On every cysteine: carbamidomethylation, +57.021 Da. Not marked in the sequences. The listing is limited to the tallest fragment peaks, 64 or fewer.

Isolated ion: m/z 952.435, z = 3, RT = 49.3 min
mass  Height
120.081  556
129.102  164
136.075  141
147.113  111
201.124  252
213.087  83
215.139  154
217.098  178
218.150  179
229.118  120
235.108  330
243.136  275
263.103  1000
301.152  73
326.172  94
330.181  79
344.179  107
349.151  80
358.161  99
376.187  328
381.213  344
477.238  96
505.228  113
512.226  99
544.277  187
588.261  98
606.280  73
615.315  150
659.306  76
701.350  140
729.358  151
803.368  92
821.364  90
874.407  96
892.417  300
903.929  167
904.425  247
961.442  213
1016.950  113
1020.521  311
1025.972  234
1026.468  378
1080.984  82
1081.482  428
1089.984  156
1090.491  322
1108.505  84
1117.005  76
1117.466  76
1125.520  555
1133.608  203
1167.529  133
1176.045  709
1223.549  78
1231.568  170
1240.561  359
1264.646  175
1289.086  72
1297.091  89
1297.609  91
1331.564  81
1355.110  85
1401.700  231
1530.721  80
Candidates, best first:
  FDIETAQEDFEEHMIKYNAYYAK: very high
Mods: none; Molecular formula: C130H183N29O42S; Calculated mass: 2854.2796 Da; Cleavages seen: 20 of 22; Precursor neutral mass: 2854.283 Da; Order not fixed by the main ion series: F1-D2, F10-E11
Marked peaks: 120.081 -> imm. F, 129.102 -> y1-H2O, 136.075 -> imm. Y, 147.113 -> y1, 201.124 -> y2-NH3, 215.139 -> int. IE-CO, 218.150 -> y2, 229.118 -> int. DI, 235.108 -> a2, 243.136 -> int. IE, 263.103 -> b2, 301.152 -> int. TAQ, 326.172 -> int. IET-H2O, 344.179 -> int. IET, 349.151 -> int. YNA, 358.161 -> int. DIE, 376.187 -> b3, 381.213 -> y3, 477.238 -> a4, 505.228 -> b4, 544.277 -> y4, 588.261 -> b5-H2O, 606.280 -> b5, 615.315 -> y5, 659.306 -> b6-H2O, 701.350 -> y11 2+, 729.358 -> y6, 892.417 -> y7, 903.929 -> y14 2+, 904.425 -> y14 2+ 13C, 961.442 -> y15 2+, 1016.950 -> y16-H2O 2+, 1020.521 -> y8, 1025.972 -> y16 2+, 1026.468 -> y16 2+ 13C, 1080.984 -> y17-H2O 2+, 1081.482 -> y17-NH3 2+, 1089.984 -> y17 2+, 1090.491 -> y17 2+ 13C, 1117.005 -> y18-NH3 2+, 1125.520 -> y18 2+, 1133.608 -> y9, 1167.529 -> y19-NH3 2+, 1176.045 -> y19 2+, 1231.568 -> y20-H2O 2+, 1240.561 -> y20 2+, 1264.646 -> y10, 1297.091 -> y21 2+, 1355.110 -> b22 2+, 1401.700 -> y11, 1530.721 -> y12

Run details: Sample conditions: run type: standard. The technique used to fragment the peptides was HCD. Origin: chemical peptide synthesis.